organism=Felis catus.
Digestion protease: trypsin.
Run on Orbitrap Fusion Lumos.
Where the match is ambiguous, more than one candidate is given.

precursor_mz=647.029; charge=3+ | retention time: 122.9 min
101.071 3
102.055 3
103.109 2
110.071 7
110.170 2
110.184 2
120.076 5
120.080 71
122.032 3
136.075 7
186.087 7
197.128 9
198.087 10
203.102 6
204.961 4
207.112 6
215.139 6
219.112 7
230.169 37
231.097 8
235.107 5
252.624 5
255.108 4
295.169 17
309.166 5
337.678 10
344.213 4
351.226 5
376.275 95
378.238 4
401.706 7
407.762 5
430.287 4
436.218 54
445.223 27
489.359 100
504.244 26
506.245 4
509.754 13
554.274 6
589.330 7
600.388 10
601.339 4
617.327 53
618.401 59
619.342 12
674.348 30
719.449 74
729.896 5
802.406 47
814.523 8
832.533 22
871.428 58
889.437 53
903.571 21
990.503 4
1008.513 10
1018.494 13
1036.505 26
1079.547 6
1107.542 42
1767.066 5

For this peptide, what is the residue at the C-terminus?
Lysine, symbol K.

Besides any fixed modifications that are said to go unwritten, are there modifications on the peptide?
Yes. Modification entry: a TMT 6/10/11-plex tag on the N-terminus, carbamidomethylation on C2 and a TMT 6/10/11-plex tag on K13.

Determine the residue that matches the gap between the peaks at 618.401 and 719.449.
That is a gap of 101.048, so it matches threonine (T) (residue mass 101.048).

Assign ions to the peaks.
ion	m/z
immonium Q	101.071
immonium E	102.055
immonium F	120.080
internal GQ	186.087
internal LT-H2O	197.128
internal TE-CO	203.102
internal SF-CO	207.112
internal LT	215.139
internal FA	219.112
cleaved tag	230.169
internal TE	231.097
internal SF	235.107
b1	344.213
y4-H2O²⁺	351.226
y1	376.275
y5-H2O²⁺	407.762
y2	489.359
b2	504.244
a3	589.330
y3-H2O	600.388
b3	617.327
y3	618.401
b4	674.348
y4	719.449
b5	802.406
y5-H2O	814.523
y5	832.533
b6-H2O	871.428
b6	889.437
y6	903.571
a7	1008.513
b7-H2O	1018.494
b7	1036.505
a8	1079.547
b8	1107.542

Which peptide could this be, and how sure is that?
(tmt)-NC(cam)IGQSFALTEIK(tmt) (99%)

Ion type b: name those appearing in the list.
b1, b2, b3, b4, b5, b6, b7 and b8.

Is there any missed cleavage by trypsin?
Count: 0.